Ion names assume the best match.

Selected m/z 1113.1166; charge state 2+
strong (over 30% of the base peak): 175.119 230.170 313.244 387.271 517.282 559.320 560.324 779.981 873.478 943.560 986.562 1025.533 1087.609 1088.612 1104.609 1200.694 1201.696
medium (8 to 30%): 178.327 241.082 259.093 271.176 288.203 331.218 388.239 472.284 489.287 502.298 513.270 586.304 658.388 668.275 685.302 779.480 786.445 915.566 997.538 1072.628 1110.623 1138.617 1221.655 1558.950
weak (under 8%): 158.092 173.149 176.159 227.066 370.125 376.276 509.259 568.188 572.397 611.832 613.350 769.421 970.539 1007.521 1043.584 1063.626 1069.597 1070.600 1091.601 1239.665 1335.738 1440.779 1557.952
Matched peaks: y1-NH3 at 158.09, y1 at 175.12, whole tag at 230.17, y2-NH3 at 271.18, y2 at 288.20, b1 at 331.22, y3 at 387.27, b2 at 388.24, a3 at 489.29, y4 at 502.30, internal-C(+47.98)K(+229.16) at 509.26, b3 at 517.28, y5 at 559.32, internal-K(+229.16)IT at 572.40, y6 at 658.39, b4 at 668.28, y7-NH3 at 769.42, y12²⁺ at 779.48, y7 at 786.45, y8 at 873.48, y9 at 986.56, a5 at 997.54, b5-H2O at 1007.52, b5 at 1025.53, y10-H2O at 1069.60, y10-H2O M+1 at 1070.60, y10 at 1087.61, y10 M+1 at 1088.61, precursor-NH3²⁺ at 1104.61, a6 at 1110.62, b6 at 1138.62, y11 at 1200.69, y11 M+1 at 1201.70, b7-H2O at 1221.66, b7 at 1239.67, y12 at 1557.95, y12 M+1 at 1558.95
Possible peptides:
1) (+229.16)-TGEC(+47.98)K(+229.16)ITLSQVGDVLR: fairly high, 90%
Formula: C88[13C]8H167N23[15N]2O32S; Calculated monoisotopic mass: 2224.2139 Da; Share of listed intensity explained: 72%; Cleavages seen: 15 of 15; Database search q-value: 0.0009; From protein: Myosin light chain 1/3, skeletal muscle isoform (Myl1, P05977); Protein positions: 59-74; Organism: Mus musculus; Measured neutral mass: 2224.219 Da; Stretches of unproven order: none

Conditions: The sample derives from Mus musculus. Conditions of this sample: strain: C57BL/6J; material: quadriceps muscle; extract: TiO2 phosphopeptide enrichment (acetyl-lysine flow-through); sex: male; mixed groups: young, aged, aged + Corylin, pooled reference. The sample was digested using trypsin. Acquisition was done on Orbitrap Fusion Lumos.